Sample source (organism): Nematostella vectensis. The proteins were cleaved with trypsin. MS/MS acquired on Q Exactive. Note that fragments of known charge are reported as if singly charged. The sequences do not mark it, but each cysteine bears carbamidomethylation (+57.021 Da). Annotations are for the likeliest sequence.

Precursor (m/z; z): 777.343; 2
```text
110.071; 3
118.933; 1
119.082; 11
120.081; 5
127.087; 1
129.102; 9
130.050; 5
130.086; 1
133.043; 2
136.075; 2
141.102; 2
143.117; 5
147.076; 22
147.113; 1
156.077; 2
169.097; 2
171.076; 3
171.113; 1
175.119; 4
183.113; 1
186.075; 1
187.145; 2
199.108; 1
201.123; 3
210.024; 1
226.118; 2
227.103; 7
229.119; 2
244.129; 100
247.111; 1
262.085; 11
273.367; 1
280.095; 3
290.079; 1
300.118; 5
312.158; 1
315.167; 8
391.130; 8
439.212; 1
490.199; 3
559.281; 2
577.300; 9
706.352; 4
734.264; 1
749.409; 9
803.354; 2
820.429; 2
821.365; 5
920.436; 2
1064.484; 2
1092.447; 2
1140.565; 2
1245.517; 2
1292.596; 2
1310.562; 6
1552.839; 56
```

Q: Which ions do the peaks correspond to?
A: y1 +Q at 147.076 | y2 +P at 244.129 | y3 +A at 315.167 | y7 at 820.429 | y9 +DE at 1064.484 | y11 +EV at 1292.596 | b2 +TC at 262.085 | b3 +E at 391.130 | b4 +V at 490.199 | b6 +DE at 734.264 | b9 +KTE at 1092.447 | b11 +FA at 1310.562 | y1-NH3 at 130.050 | y2-H2O at 226.118 | y2-NH3 at 227.103 | int AP-CO at 141.102 | int AP at 169.097 | int EV-CO at 201.123 | int EV at 229.119 | int CE at 290.079 | imm. F at 120.081 | imm. C(cam) at 133.043

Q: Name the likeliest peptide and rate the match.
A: TCEVDEKTEFAPQ
Chance of being right: 99%

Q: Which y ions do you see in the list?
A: y1, y2, y3, y7, y9 and y11.

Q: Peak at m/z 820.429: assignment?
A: At m/z 820.429 the ion is y7, which denotes the last 7 residues (KTEFAPQ), charge 1+.

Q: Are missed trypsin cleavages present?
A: Yes, 1: after K7.

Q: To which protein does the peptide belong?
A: Uncharacterized protein (NEMVEDRAFT_v1g243450, A7S7W7), residues 482 to 494.